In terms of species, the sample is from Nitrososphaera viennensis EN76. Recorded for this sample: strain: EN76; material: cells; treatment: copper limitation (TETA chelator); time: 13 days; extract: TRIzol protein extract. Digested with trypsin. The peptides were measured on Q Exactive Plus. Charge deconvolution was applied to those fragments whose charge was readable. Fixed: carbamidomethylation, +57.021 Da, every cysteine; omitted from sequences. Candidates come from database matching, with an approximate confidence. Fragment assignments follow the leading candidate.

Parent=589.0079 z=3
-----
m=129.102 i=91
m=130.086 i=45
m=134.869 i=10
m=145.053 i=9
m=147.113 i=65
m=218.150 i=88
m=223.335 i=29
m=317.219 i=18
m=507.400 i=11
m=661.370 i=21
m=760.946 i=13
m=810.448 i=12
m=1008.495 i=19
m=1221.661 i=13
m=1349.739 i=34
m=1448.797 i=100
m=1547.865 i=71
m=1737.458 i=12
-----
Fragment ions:
- 1448.797: b14
- 129.102: y1-H2O
- 218.150: y2
- 1547.865: b15
- 147.113: y1
- 130.086: y1-NH3
- 1349.739: b13
- 317.219: y3
Rank 1: ARGVNPDRALEGIVVAK
Est. probability: 90%
Modified residues: none; Monoisotopic mass: 1764.0006 Da; Matched intensity: 78%; Bonds covered: 4 of 16; Source protein: DNA repair and recombination protein RadA (radA3, A0A060HNS0); Residues: 198-214